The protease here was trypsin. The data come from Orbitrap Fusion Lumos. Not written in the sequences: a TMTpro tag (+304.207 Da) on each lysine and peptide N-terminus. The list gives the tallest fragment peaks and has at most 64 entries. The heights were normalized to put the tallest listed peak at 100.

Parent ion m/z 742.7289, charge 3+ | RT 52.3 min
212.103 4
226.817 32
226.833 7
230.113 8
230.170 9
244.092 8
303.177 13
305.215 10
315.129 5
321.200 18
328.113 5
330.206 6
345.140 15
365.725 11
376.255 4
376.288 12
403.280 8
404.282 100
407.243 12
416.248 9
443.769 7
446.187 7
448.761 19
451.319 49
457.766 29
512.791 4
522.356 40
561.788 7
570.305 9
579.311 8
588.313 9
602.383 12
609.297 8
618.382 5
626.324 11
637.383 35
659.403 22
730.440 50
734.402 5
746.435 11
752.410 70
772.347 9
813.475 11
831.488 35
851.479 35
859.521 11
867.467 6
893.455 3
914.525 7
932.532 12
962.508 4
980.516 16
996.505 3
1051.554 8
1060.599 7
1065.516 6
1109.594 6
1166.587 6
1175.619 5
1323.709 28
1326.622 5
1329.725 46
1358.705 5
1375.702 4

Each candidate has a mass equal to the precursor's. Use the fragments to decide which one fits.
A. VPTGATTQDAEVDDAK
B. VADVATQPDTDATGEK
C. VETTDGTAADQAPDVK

A - VPTGATTQDAEVDDAK. The b and y ions that match come to 17 for A, 3 for B and 2 for C.

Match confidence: confident, 99%
Ion assignments:
y1 +K	451.319
y2 +A	522.356
y3 +D	637.383
y4 +D	752.410
y5 +V	851.479
y6 +E	980.516
y7 +A	1051.554
y8 +D	1166.587
b1 +V	404.282
b3 +PT	602.383
b4 +G	659.403
b5 +A	730.440
b6 +T	831.488
b7 +T	932.532
b8 +Q	1060.599
b9 +D	1175.619
b11 +AE	1375.702
y4-H2O	734.402
y6-H2O	962.508
b6-H2O	813.475
b7-H2O	914.525
a1	376.288
TQ-H2O internal	212.103
TQ internal	230.113
QD internal	244.092
QDA internal	315.129
TQD internal	345.140
TTQD internal	446.187
tag ion	305.215